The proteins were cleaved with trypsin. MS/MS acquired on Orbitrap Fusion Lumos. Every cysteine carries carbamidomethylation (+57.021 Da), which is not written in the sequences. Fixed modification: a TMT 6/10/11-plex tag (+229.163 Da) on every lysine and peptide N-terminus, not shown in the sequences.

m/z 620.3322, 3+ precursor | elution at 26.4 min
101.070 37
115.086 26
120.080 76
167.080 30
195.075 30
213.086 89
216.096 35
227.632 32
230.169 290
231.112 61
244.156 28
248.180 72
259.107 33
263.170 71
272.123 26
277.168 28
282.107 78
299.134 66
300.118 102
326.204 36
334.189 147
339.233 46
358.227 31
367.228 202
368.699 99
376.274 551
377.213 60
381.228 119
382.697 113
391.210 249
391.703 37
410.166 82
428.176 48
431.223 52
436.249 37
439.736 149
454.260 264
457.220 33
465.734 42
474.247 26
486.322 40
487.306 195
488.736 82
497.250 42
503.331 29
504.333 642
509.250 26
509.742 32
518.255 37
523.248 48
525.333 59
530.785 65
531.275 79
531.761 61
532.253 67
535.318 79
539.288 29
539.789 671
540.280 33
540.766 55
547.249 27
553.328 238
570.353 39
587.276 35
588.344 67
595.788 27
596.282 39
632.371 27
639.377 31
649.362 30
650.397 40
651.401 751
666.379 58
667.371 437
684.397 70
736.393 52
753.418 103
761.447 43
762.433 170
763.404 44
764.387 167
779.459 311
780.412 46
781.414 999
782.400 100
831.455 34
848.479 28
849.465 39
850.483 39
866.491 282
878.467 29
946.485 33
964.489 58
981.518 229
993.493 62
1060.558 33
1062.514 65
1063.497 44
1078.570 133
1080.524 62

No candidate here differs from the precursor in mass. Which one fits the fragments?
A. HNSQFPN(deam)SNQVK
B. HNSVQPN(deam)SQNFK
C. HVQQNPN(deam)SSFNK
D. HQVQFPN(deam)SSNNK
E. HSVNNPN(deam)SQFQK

E
Matched b and y ions: 2 for A, 4 for B, 2 for C, 2 for D and 24 for E.

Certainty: near certain, 99%
Fragment ions: 101.070 imm. Q; 120.080 imm. F; 213.086 internal PN(deam); 216.096 internal SQ; 227.632 b2++; 230.169 cleaved tag; 244.156 y2-NH3++; 277.168 b3++; 282.107 internal PN(deam)S-H2O; 300.118 internal PN(deam)S; 326.204 y3++; 334.189 b4++; 339.233 a1; 367.228 b1; 376.274 y1; 382.697 b5-NH3++; 391.210 b5++; 428.176 internal PN(deam)SQ; 431.223 b6-NH3++; 436.249 b2-H2O; 439.736 b6++; 454.260 b2; 486.322 y2-H2O; 487.306 y2-NH3; 488.736 b7-NH3++; 497.250 b7++; 504.333 y2; 525.333 a3; 530.785 y7-H2O++; 531.275 y7-NH3++; 531.761 b8-H2O++; 532.253 b8-NH3++; 535.318 b3-H2O; 539.789 y7++; 540.766 b8++; 553.328 b3; 595.788 b9-H2O++; 596.282 b9-NH3++; 639.377 a4; 649.362 b4-H2O; 651.401 y3; 667.371 b4; 753.418 a5; 761.447 y4-H2O; 762.433 y4-NH3; 763.404 b5-H2O; 764.387 b5-NH3; 779.459 y4; 781.414 b5; 848.479 y5-H2O; 849.465 y5-NH3; 866.491 y5; 878.467 b6; 964.489 y6-NH3; 981.518 y6; 993.493 b7; 1060.558 y7-H2O; 1062.514 b8-H2O; 1063.497 b8-NH3; 1078.570 y7; 1080.524 b8